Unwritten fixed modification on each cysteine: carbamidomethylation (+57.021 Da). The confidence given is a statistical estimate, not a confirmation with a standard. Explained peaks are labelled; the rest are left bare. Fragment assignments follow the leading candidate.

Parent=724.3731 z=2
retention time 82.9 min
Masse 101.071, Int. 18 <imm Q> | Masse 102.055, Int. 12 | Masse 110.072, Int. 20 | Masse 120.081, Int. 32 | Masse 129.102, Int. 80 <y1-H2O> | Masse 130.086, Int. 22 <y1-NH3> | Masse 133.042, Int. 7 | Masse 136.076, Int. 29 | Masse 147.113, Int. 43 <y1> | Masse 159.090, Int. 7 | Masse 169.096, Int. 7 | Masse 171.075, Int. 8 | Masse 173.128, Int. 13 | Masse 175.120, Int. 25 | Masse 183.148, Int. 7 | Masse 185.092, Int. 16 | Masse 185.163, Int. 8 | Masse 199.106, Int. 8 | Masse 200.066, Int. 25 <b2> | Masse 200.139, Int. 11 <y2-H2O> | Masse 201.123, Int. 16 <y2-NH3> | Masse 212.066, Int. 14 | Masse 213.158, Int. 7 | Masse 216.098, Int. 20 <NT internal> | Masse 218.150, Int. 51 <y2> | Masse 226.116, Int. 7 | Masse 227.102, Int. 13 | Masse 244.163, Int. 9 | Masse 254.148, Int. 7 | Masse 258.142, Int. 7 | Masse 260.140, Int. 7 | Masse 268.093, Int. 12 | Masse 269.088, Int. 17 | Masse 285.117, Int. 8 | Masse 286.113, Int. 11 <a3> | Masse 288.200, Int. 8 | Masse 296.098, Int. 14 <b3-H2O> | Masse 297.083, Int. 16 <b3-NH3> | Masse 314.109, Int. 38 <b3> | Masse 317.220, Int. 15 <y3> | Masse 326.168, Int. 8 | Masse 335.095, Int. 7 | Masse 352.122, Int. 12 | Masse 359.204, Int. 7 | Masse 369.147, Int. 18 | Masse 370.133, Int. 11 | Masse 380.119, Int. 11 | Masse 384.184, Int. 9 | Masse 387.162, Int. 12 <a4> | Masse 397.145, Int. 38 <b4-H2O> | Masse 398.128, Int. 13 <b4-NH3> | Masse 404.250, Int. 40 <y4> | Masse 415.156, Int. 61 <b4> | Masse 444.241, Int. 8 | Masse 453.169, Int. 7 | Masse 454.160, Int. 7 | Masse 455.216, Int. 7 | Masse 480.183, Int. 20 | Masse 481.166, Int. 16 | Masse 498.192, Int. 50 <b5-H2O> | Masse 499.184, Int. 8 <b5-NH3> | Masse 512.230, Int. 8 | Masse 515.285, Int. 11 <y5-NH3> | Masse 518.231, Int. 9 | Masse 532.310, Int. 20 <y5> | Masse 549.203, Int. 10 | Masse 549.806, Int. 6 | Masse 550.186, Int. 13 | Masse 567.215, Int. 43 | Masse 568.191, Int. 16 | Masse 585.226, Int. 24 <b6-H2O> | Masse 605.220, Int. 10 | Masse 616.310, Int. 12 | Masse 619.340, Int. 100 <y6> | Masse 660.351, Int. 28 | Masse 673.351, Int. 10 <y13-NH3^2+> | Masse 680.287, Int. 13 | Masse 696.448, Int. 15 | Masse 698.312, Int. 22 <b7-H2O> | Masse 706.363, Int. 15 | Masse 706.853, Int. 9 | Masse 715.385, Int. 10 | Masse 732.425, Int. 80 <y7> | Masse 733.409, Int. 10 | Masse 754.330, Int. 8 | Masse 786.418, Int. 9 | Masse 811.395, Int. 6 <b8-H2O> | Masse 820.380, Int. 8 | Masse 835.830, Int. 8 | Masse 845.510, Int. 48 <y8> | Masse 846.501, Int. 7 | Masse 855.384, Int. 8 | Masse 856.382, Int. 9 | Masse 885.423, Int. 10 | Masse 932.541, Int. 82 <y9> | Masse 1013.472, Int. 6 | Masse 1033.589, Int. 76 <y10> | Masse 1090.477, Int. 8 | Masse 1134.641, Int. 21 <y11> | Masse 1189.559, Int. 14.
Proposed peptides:
1. [Formyl]-GNNTTSLLSQSVAK 0.85
2. something else 0.15
Modified residues: formylation on the N-terminus
Chemical formula: C59H102N18O24
Intensity explained: 59%
Bond coverage: 12 of 13
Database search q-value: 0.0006
Source protein: Cytochrome b-c1 complex subunit 2, mitochondrial (Uqcrc2, Q9DB77)
Protein positions: 302-315
Protein's organism: Mus musculus
Order not shown by the fragments: G1-N2

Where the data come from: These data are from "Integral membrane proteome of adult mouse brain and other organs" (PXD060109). The sample was prepared from Mus musculus. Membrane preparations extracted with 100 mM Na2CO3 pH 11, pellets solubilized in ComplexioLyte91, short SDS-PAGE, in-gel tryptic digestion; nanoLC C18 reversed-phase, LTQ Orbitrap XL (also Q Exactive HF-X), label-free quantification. The sample: genotype: wild type; material: lung; extract: integral membrane fraction (carbonate-extracted); time: adult. The digestion used trypsin.